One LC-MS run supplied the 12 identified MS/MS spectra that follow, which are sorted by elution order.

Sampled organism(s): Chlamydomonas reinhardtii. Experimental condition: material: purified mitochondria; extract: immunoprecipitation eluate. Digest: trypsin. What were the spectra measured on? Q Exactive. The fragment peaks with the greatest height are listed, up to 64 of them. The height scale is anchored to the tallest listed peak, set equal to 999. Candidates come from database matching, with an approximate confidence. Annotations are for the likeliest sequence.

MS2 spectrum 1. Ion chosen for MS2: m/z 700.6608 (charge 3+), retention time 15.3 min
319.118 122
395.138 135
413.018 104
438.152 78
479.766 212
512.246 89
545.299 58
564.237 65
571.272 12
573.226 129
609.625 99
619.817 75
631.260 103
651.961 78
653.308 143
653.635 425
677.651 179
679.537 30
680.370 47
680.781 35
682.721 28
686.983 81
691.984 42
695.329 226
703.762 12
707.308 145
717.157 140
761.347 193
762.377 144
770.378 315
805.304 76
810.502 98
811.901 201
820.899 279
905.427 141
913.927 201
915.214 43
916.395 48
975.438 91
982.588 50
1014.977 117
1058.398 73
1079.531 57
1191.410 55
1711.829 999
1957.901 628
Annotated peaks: 545.299 is y4; 479.766 is y7++ +REK; 770.378 is y12++; 820.899 is y13++ +T; 1711.829 is y14 +A; 913.927 is y15++ +D; 609.625 is y15+++; 1957.901 is y16 +M; 653.308 is y16+++; 1014.977 is y17++ +A; 811.901 is y13-H2O++; 905.427 is y15-NH3++
Ranking:
1) AAMDATTSDYDREKLQER (90%)
Intensity explained: 51%
Backbone bonds with an ion: 8 of 17
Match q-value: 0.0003
Stretches of unproven order: T7-D11, R12-K14, L15-R18

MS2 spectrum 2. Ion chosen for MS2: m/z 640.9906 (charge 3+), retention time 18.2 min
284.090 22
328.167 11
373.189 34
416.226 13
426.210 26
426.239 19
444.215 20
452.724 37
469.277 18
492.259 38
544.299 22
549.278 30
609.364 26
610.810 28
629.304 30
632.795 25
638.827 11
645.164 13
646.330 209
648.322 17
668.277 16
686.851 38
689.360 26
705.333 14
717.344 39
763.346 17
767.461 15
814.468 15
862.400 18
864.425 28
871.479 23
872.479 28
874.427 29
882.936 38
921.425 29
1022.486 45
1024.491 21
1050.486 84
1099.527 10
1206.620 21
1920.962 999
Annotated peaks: 492.259 is y4; 549.278 is y5 +G; 646.330 is y6 +P; 871.479 is y8 +PK; 882.936 is y17++; 444.215 is b4; 717.344 is b7 +TTA; 864.425 is b8 +F; 921.425 is b9 +G; 1050.486 is b10 +E; 686.851 is b13++ +PKP; 629.304 is y6-NH3; 874.427 is y17-NH3++; 426.210 is b4-H2O; 416.226 is a4; 689.360 is a7; 1022.486 is a10; 1920.962 is precursor
Ranking:
1) RTGETTAFGEPKPGPYGR (99%)
Intensity explained: 79%
Backbone bonds with an ion: 9 of 17
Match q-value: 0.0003
Stretches of unproven order: T2-E4, T5-A7, P11-K12, P15-R18

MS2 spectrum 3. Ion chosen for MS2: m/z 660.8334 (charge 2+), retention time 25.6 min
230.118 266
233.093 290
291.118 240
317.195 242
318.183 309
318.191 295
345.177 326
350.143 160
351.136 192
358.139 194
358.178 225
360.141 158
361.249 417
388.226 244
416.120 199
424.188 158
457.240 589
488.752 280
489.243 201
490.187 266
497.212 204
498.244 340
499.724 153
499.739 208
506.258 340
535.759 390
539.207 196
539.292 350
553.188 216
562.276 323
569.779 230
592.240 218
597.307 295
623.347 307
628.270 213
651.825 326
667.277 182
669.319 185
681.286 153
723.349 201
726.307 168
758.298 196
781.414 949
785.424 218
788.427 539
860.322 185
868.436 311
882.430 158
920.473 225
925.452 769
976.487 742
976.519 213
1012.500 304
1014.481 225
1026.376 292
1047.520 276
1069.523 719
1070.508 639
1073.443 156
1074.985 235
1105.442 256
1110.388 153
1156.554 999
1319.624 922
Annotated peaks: 317.195 is y3 +AAR; 388.226 is y4 +A; 788.427 is y8; 976.487 is y10 +GM; 488.752 is y10++; 1047.520 is y11 +A; 345.177 is b4; 651.825 is precursor-H2O++
Ranking:
1) TTAAGMGTELAAAR (90%)
Intensity explained: 15%
Backbone bonds with an ion: 5 of 13
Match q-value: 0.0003
Stretches of unproven order: T1-A3, G5-M6, G7-L10, A12-R14

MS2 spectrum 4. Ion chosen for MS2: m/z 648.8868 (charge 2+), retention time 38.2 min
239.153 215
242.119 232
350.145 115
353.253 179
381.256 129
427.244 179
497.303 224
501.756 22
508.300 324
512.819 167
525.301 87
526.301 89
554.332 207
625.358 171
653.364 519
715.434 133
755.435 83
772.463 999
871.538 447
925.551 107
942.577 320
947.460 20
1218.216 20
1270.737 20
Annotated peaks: 715.434 is y6; 772.463 is y7 +G; 871.538 is y8 +V; 942.577 is y9 +A; 525.301 is b6; 653.364 is b8 +GA; 755.435 is y7-NH3; 925.551 is y9-NH3
Ranking:
1) GSPLAVGAEIVRK (90%)
Intensity explained: 54%
Backbone bonds with an ion: 5 of 12
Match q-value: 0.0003
Stretches of unproven order: G1-L4, E9-K13

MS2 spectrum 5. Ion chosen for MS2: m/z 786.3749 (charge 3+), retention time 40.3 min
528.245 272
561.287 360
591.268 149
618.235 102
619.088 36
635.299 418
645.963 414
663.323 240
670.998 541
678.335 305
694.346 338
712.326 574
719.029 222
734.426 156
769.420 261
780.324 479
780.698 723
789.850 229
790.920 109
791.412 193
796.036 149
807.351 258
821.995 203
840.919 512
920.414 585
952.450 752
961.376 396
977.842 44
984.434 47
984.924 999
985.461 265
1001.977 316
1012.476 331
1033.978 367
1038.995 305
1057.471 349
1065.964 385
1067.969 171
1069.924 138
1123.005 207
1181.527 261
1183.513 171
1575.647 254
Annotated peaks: 920.414 is y16++; 984.434 is y17++ +Q; 1065.964 is y18++ +Y; 678.335 is b5; 791.412 is b6 +L; 1181.527 is b9 +NEM[+15.9949]; 1033.978 is y18-CH4SO++; 1057.471 is y18-NH3++; 780.698 is precursor-NH3+++
Ranking:
1) IIYQC[+57.0215]LNEM[+15.9949]PDGLYKSPDGK (90%)
Intensity explained: 24%
Backbone bonds with an ion: 6 of 19
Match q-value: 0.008
Stretches of unproven order: N7-M9, P10-K20

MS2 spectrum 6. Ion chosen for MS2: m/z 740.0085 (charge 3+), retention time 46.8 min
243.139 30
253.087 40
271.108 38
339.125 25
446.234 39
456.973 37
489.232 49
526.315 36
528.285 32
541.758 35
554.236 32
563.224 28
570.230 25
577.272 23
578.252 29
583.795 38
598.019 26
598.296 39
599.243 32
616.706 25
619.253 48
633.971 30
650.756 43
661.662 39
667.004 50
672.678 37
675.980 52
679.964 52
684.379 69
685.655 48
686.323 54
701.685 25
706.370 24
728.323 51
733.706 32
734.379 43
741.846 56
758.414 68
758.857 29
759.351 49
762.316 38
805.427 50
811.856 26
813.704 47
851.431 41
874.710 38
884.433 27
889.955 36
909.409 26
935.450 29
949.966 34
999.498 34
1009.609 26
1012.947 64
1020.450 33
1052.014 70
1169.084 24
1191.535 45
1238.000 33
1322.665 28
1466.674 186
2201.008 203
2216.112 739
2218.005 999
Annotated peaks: 578.252 is y5; 805.427 is y7 +VK; 1322.665 is y11; 741.846 is y12++ +C[+57.0215]; 599.243 is b5; 650.756 is b10++; 811.856 is b13-H2O++
Ranking:
1) YNSSFHC[+57.0215]FQEIVKNEGMK (90%)
Intensity explained: 6%
Backbone bonds with an ion: 6 of 17
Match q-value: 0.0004
Stretches of unproven order: Y1-F5, F8-E10, V12-K13, N14-K18

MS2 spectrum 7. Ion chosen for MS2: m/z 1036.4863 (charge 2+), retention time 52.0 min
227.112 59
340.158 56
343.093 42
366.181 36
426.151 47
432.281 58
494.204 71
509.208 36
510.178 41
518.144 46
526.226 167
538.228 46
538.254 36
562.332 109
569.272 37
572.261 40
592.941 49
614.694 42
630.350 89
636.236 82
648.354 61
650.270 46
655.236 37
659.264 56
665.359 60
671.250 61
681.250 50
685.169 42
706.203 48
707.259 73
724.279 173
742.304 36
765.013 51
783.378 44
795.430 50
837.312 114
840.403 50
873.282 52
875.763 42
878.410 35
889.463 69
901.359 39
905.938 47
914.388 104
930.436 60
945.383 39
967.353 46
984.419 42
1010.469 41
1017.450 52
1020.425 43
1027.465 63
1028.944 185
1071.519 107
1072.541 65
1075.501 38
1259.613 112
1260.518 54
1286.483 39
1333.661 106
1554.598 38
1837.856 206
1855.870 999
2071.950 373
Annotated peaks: 432.281 is y4; 648.354 is y6 +SE; 795.430 is y7 +F; 1071.519 is y9 +FE; 1259.613 is y11 +TS; 1855.870 is y17; 671.250 is b6; 742.304 is b7 +A; 914.388 is b9 +AT; 630.350 is y6-H2O; 1837.856 is y17-H2O; 724.279 is b7-H2O; 1260.518 is b12-NH3; 1027.465 is precursor-H2O++; 2071.950 is precursor; 526.226 is internal PENNA
Ranking:
1) DTPENNAATSFEFSEATLK (99%)
Intensity explained: 51%
Backbone bonds with an ion: 9 of 18
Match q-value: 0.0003
Stretches of unproven order: D1-T2, P3-N6, F11-E12, S14-E15, A16-K19

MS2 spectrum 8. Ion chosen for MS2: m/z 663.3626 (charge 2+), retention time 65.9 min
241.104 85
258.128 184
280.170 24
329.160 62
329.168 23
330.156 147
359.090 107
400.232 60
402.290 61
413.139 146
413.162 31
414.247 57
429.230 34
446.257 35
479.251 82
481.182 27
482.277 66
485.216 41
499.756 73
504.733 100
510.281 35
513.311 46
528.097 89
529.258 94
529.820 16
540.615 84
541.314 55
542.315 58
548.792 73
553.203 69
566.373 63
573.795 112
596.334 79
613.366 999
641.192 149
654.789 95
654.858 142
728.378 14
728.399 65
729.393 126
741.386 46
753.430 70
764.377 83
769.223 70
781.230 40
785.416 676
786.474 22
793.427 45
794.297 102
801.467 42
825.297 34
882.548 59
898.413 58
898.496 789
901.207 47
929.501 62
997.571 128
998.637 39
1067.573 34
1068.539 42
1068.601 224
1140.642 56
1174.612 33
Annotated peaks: 613.366 is y5; 728.399 is y6 +D; 785.416 is y7 +G; 898.496 is y8 +L; 997.571 is y9 +V; 1068.601 is y10 +A; 258.128 is b2 +WA; 329.160 is b3 +A; 541.314 is b5 +VL; 596.334 is y5-NH3; 654.858 is precursor-NH3++
Ranking:
1) WAAVLGDPDLLR (99%)
Intensity explained: 51%
Backbone bonds with an ion: 6 of 11
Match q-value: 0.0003
Stretches of unproven order: W1-A2, P8-R12

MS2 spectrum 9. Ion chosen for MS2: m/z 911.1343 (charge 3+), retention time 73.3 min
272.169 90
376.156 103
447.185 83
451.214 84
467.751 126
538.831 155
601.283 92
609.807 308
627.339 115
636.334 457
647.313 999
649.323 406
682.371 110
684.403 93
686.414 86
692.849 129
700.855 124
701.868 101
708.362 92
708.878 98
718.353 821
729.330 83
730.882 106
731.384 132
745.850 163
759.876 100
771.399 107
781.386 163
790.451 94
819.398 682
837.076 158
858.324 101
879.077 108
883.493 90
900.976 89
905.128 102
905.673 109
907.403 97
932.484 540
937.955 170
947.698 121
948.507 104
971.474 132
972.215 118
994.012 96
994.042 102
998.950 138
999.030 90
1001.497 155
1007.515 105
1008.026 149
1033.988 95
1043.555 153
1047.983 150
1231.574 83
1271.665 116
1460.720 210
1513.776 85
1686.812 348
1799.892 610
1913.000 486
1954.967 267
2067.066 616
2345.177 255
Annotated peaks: 272.169 is y2 +PR; 647.313 is y5 +PYD; 718.353 is y6 +A; 819.398 is y7 +T; 932.484 is y8 +I; 1271.665 is y11 +PEL; 636.334 is y11++; 700.855 is y12++ +E; 1513.776 is y13 +L; 609.807 is b12++; 1460.720 is b14 +LE; 1686.812 is b16 +PE; 1799.892 is b17 +L; 1913.000 is b18 +I; 1007.515 is b19++ +T; 2345.177 is b22 +APY; 627.339 is y11-H2O++; 601.283 is b12-NH3++; 2067.066 is b20-H2O; 905.128 is precursor-H2O+++; 447.185 is internal APYD
Ranking:
1) IAGEDGTKLADFLEPELITAPYDPR (90%)
Intensity explained: 57%
Backbone bonds with an ion: 10 of 24
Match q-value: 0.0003
Stretches of unproven order: I1-F12, P15-E16, P21-Y22, P24-R25

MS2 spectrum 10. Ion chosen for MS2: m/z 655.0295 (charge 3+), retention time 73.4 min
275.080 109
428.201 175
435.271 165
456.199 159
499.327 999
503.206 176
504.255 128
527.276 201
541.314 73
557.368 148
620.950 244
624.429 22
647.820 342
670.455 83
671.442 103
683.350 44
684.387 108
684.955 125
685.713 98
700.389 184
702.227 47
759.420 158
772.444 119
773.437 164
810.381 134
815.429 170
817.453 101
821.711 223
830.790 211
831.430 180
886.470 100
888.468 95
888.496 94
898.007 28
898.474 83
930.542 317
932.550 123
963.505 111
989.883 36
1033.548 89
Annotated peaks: 499.327 is y5; 772.444 is y7 +C[+57.0215]L; 1033.548 is y9 +FN; 557.368 is b5; 670.455 is b6 +L; 930.542 is b8 +ME
Ranking:
1) TKLLTLMEFNC[+57.0215]LPVVGK (90%)
Intensity explained: 28%
Backbone bonds with an ion: 5 of 16
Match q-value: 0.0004
Stretches of unproven order: T1-T5, M7-E8, F9-N10, C11-L12, P13-K17

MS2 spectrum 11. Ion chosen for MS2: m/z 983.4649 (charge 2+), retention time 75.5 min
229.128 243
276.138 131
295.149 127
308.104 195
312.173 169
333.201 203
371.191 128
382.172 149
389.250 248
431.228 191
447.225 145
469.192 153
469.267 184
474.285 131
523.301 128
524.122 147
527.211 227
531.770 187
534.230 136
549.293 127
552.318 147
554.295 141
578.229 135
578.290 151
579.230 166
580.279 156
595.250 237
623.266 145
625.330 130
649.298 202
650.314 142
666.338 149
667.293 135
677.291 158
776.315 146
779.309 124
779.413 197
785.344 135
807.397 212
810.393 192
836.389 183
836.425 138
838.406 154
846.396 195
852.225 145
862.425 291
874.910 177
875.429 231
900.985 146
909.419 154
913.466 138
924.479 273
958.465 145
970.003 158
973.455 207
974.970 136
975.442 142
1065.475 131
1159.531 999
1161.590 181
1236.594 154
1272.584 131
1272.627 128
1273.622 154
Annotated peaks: 389.250 is y3 +ITR; 552.318 is y4 +Y; 810.393 is y6 +EE; 973.455 is y7 +Y; 1159.531 is y9 +GE; 1272.627 is y10 +L; 595.250 is b5; 807.397 is b7 +VL; 578.229 is b5-NH3; 677.291 is b6-NH3; 975.442 is b9-H2O; 974.970 is precursor-NH3++; 1273.622 is y10 13C
Ranking:
1) AFFNDVLGEYEEYITR (90%)
Intensity explained: 27%
Backbone bonds with an ion: 7 of 15
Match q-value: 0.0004
Stretches of unproven order: A1-D5, G8-E9, I14-R16

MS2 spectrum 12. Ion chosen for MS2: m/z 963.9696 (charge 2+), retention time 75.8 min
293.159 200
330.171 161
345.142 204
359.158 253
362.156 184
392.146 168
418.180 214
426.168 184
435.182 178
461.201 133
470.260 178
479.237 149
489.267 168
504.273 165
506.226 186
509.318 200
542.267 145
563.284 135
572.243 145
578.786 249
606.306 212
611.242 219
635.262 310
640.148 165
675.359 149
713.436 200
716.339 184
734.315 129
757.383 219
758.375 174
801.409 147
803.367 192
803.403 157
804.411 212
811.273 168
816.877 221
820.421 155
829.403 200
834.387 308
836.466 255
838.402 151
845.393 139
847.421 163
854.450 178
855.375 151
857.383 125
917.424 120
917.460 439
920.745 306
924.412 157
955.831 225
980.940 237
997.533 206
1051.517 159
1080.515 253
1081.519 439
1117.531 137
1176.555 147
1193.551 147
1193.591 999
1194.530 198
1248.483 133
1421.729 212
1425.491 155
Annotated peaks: 803.403 is y6; 917.460 is y7 +N; 1080.515 is y8 +Y; 1193.591 is y9 +L; 1421.729 is y11 +EV; 359.158 is b4; 506.226 is b5 +F; 635.262 is b6 +E; 847.421 is b8 +VL; 1176.555 is y9-NH3; 716.339 is b7-H2O; 829.403 is b8-H2O; 392.146 is internal DFE
Ranking:
1) TAADFEVLYNELEAWR (90%)
Intensity explained: 28%
Backbone bonds with an ion: 7 of 15
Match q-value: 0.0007
Stretches of unproven order: T1-D4, E11-R16